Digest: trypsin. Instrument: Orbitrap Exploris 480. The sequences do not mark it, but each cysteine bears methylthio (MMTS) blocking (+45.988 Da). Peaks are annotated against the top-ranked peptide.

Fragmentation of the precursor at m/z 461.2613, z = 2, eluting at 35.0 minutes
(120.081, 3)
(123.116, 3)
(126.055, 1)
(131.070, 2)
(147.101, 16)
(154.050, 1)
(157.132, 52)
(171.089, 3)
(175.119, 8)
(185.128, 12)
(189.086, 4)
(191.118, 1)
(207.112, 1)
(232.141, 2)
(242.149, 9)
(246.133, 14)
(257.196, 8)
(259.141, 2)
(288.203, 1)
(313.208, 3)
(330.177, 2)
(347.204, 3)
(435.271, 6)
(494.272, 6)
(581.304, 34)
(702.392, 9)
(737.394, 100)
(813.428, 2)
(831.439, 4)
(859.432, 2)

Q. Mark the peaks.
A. y1 +R at 175.12, y3 +AT at 347.20, y4 +F at 494.27, y5 +S at 581.30, y7 +GV at 737.39, b2 +AI at 185.13, b3 +G at 242.15, y2-NH3 at 259.14, y3-NH3 at 330.18, a2 at 157.13, immonium F at 120.08

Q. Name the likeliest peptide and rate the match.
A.
1. AIGVSFATR - 0.99

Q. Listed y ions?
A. y1, y3, y4, y5 and y7.

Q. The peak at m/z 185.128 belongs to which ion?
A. The ion at m/z 185.128 is b2, corresponding to the first 2 residues (AI), charge 1+.

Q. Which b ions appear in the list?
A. b2 and b3.